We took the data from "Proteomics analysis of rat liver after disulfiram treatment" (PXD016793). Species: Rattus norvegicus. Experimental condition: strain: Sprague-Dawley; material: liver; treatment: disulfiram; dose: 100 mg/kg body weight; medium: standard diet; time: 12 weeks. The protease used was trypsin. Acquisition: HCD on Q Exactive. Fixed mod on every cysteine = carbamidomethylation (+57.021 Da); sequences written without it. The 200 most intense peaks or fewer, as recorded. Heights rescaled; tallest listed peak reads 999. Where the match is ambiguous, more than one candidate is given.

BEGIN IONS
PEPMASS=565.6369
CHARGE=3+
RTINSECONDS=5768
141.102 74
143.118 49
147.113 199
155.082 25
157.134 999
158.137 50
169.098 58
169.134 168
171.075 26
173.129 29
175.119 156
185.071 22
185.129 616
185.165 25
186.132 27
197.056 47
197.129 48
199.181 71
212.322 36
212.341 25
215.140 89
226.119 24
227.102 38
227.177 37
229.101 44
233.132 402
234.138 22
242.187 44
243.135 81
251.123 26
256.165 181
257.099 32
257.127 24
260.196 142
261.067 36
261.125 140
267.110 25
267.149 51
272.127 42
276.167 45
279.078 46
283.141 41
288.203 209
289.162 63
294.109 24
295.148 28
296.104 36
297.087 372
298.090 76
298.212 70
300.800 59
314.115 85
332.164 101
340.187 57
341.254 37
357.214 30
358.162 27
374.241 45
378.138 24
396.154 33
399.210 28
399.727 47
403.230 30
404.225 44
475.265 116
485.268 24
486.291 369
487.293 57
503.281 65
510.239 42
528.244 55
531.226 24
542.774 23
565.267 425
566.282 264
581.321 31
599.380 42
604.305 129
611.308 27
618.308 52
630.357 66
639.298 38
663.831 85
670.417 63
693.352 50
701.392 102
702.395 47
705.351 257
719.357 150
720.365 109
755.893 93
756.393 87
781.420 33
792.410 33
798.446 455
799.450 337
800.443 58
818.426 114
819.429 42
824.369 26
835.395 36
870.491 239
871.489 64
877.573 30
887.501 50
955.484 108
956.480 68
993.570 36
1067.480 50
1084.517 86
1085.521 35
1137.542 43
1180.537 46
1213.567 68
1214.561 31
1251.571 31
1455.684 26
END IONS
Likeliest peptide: ALALLEEHVTDENLK (very high, 99%)
Precursor mass error: +0.1 ppm; Share of listed intensity explained: 34%; Bond coverage: 13 of 14; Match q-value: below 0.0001; Measured neutral mass: 1693.889 Da
Fragment ions:
mz,ion
147.113,y1
157.134,a2
158.137,a2 13C
185.129,b2
186.132,b2 13C
242.187,y2-H2O
256.165,b3
260.196,y2
298.212,internal LAL
357.214,y3-NH3
374.241,y3
378.138,internal EEH-H2O
396.154,internal EEH
485.268,y4-H2O
503.281,y4
618.308,y5
663.831,y11^2
719.357,y6
720.365,y6 13C
755.893,y13^2
756.393,y13^2 13C
818.426,y7
819.429,y7 13C
955.484,y8
956.480,y8 13C
1084.517,y9
1085.521,y9 13C
1213.567,y10
1214.561,y10 13C